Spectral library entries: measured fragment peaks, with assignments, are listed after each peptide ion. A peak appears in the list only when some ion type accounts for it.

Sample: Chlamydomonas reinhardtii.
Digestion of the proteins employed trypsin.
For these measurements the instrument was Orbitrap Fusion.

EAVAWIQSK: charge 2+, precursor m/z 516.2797
129.10 26 y_1-H2O
147.11 23 y_1
159.09 40 W immonium
173.09 41 a_2
183.08 35 b_2-H2O
201.09 48 b_2
234.14 26 y_2
282.14 38 b_3-H2O
300.15 18 b_3
344.19 15 y_3-H2O
345.18 26 y_3-NH3
353.18 27 b_4-H2O
362.20 25 y_3
475.29 100 y_4
661.37 84 y_5
732.40 81 y_6
Probability: 99%

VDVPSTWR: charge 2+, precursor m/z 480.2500
175.12 8 y_1
187.11 5 a_2
314.17 5 b_3
323.67 25 y_5++
373.20 5 y_6++
462.25 4 y_3
549.28 15 y_4
629.30 5 y_5-NH3
646.33 100 y_5
745.40 14 y_6
860.43 11 y_7
Probability: 99%